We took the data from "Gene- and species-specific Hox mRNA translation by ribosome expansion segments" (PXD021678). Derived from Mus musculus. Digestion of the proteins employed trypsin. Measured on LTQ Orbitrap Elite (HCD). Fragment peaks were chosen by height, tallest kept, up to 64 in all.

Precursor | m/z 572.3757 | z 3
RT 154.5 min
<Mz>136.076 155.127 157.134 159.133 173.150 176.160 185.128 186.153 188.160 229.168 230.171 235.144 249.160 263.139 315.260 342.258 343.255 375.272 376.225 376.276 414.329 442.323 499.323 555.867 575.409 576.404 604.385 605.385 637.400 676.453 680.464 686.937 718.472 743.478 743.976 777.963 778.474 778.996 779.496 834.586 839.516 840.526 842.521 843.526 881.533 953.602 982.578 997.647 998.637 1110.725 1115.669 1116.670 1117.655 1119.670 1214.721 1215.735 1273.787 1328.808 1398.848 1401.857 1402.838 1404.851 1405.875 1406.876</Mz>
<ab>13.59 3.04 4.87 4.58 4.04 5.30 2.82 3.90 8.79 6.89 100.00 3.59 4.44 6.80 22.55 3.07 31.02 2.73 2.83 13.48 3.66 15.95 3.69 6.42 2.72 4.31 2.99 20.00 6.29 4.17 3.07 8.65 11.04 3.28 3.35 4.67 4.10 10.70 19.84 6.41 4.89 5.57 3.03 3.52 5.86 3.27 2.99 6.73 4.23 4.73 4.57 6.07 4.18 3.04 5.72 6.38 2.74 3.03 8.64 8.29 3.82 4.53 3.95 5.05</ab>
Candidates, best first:
1) (tmt)-IVYLYTK(tmt)K(tmt) [0.99]
Theoretical neutral mass: 1714.1002 Da | Precursor mass error: +3.0 ppm | Intensity explained: 57% | Backbone bonds with an ion: 7 of 7 | Source protein: Large ribosomal subunit protein eL34 (Rpl34, Q9D1R9) | Position in protein: 30-37 | Order taken from the database: none
Peaks accounted for: 136.08 Imm-Y | 230.17 tag ion | 315.26 a(1) | 343.26 b(1) | 376.23 internal-VYL | 376.28 y(1) | 414.33 a(2) | 442.32 b(2) | 499.32 y(4)++ | 555.87 y(5)++ | 605.39 b(3) | 637.40 y(6)++ | 686.94 y(7)++ | 718.47 b(4) | 834.59 y(3) | 881.53 b(5) | 982.58 b(6) | 997.65 y(4) | 1110.73 y(5) | 1273.79 y(6)